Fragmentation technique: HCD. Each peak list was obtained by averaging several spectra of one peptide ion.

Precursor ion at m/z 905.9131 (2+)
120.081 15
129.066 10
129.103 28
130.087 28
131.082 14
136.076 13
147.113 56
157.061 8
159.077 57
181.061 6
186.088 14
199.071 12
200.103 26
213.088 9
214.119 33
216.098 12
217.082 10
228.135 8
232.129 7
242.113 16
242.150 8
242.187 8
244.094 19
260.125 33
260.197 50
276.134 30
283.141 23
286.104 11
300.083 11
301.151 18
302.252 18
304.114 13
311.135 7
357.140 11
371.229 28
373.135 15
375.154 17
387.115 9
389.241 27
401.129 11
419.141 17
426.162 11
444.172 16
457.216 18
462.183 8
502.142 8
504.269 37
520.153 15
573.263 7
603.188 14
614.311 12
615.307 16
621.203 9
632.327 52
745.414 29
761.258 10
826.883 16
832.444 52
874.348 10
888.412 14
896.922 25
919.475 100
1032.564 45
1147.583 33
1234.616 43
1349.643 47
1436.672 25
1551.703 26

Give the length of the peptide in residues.
17 amino acid residues.

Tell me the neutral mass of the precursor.
A neutral mass of 1809.812 Da follows from (m/z − 1.00728) × 2.

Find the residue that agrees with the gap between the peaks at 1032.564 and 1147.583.
A gap of 115.019 fits aspartate (D), residue mass 115.027.

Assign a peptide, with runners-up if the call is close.
1. TGTN[+0.9840]SDSDLSSIQDEIK [99%]

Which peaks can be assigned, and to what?
129.103 (y1-H2O), 130.087 (y1-NH3), 131.082 (a2), 147.113 (y1), 159.077 (b2), 199.071 (int. TN[+0.9840]-H2O), 216.098 (int. QD-CO), 217.082 (int. TN[+0.9840]), 232.129 (a3), 242.113 (b3-H2O), 242.150 (int. IQ), 242.187 (y2-H2O), 244.094 (int. QD), 260.125 (b3), 260.197 (y2), 286.104 (int. TN[+0.9840]S-H2O), 304.114 (int. TN[+0.9840]S), 357.140 (b4-H2O), 371.229 (y3-H2O), 373.135 (int. QDE), 375.154 (b4), 389.241 (y3), 419.141 (int. TN[+0.9840]SD), 444.172 (b5-H2O), 462.183 (b5), 504.269 (y4), 614.311 (y5-H2O), 615.307 (y5-NH3), 632.327 (y5), 745.414 (y6), 761.258 (b8-H2O), 826.883 (y15(2+)), 832.444 (y7), 874.348 (b9-H2O), 896.922 (precursor-H2O(2+)), 919.475 (y8), 1032.564 (y9), 1147.583 (y10), 1234.616 (y11), 1349.643 (y12), 1436.672 (y13), 1551.703 (y14)

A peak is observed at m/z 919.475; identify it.
What appears at m/z 919.475 is y8, namely the last 8 residues (SSIQDEIK), charge 1+.

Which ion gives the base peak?
For m/z 919.475, the assignment is y8: the last 8 residues (SSIQDEIK), charge 1+.